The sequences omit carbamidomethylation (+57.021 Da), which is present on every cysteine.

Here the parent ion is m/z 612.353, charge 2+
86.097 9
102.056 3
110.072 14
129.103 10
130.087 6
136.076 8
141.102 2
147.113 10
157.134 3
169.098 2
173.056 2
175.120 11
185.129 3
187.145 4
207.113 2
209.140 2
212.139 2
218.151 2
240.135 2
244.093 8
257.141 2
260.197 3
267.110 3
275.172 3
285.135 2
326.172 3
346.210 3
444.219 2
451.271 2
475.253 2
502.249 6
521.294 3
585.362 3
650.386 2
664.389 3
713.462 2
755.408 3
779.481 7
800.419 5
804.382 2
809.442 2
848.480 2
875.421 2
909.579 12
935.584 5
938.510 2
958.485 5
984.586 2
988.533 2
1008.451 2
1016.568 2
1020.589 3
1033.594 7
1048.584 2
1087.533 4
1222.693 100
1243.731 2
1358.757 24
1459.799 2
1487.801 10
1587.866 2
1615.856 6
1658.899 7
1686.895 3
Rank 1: DGAAPVKPVEIK 90%
Calculated monoisotopic mass: 1222.6921 Da
Share of listed intensity explained: 18%
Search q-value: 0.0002
Protein's organism: Streptomyces rimosus
Order not shown by the fragments: D1-G2, P5-V6, P8-E10
Fragment assignments: imm. L/I at 86.097; imm. E at 102.056; y1-H2O at 129.103; y1-NH3 at 130.087; y1 at 147.113; b2 at 173.056; b3 at 244.093; y2 at 260.197; y5 at 585.362; y6 at 713.462; y8 at 909.579

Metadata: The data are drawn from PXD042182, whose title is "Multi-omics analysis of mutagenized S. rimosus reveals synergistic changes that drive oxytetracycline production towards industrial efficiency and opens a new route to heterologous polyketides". The sample was sourced from Streptomyces rimosus subsp. rimosus. Recorded for this sample: material: cells. Protease used: trypsin. The experiment used Q Exactive HF as its mass spectrometer. Fragment peaks have been charge-reduced to 1+ wherever their charge could be determined.